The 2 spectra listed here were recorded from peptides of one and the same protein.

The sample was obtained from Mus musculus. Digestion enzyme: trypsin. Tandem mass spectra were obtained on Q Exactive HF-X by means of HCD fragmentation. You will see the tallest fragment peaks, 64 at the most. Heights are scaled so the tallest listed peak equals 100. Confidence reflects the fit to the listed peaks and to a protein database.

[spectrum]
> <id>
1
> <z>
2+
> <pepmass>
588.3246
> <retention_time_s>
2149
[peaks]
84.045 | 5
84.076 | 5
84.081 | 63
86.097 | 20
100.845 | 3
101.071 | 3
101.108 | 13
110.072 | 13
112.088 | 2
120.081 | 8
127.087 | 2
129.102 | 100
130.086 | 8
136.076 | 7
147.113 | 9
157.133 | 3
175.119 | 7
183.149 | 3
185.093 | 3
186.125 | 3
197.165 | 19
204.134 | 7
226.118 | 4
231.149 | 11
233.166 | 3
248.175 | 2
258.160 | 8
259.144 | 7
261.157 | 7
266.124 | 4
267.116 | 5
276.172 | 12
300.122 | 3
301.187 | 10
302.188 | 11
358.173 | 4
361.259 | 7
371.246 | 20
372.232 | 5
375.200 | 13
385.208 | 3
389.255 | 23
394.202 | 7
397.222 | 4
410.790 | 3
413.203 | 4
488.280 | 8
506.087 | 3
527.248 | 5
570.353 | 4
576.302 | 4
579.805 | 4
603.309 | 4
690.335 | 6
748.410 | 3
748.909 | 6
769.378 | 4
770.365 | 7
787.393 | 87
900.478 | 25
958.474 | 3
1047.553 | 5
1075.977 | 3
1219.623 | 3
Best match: KFLPSDINGGK
Confidence: confident
Alternatives: none
Explained peaks:
- 84.081: immonium K-NH3
- 86.097: immonium L/I
- 101.108: a1+
- 120.081: immonium F
- 129.102: y1-H2O+
- 130.086: y1-NH3+
- 147.113: y1+
- 185.093: PS internal
- 186.125: y2-H2O+
- 204.134: y2+
- 248.175: a2+
- 258.160: b2-H2O+
- 259.144: b2-NH3+
- 261.157: y3+
- 276.172: b2+
- 358.173: y4-NH3+
- 361.259: a3+
- 371.246: b3-H2O+
- 372.232: b3-NH3+
- 375.200: y4+
- 389.255: b3+
- 394.202: y8++
- 413.203: LPSD internal
- 488.280: y5+
- 527.248: PSDIN internal
- 579.805: p-NH3++
- 603.309: y6+
- 690.335: y7+
- 769.378: y8-H2O+
- 770.365: y8-NH3+
- 787.393: y8+
- 900.478: y9+
- 1047.553: y10+

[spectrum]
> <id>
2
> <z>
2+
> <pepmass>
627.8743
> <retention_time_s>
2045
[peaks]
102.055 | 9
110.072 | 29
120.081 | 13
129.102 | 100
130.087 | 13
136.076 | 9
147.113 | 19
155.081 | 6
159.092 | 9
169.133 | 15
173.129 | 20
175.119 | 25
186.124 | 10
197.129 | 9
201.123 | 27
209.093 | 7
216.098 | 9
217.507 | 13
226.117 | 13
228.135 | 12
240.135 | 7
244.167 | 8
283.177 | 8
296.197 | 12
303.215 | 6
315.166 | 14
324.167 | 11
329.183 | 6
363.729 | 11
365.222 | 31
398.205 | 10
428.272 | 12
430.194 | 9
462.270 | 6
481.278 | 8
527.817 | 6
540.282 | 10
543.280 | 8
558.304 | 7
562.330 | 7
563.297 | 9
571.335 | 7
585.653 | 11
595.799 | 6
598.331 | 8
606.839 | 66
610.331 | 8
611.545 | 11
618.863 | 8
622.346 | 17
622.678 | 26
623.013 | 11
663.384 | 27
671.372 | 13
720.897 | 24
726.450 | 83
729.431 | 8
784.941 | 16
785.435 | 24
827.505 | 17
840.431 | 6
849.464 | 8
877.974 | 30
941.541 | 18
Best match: ISLNTPPGTKVK
Confidence: confident
Alternatives: none
Explained peaks:
- 129.102: y1-H2O+
- 130.087: y1-NH3+
- 147.113: y1+
- 173.129: a2+
- 201.123: b2+
- 296.197: b3-H2O+
- 315.166: SLN internal
- 329.183: LNT internal
- 363.729: y7++
- 462.270: y9-H2O++
- 481.278: PPGTK internal
- 527.817: y10++
- 562.330: y11-H2O++
- 571.335: y11++
- 726.450: y7+
- 827.505: y8+
- 941.541: y9+

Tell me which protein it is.
Tudor domain-containing protein 3 (Tdrd3, Q91W18).

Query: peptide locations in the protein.
KFLPSDINGGK (51-61), ISLNTPPGTKVK (117-128).

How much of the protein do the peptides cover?
A total of 23 of 743 residues (3%).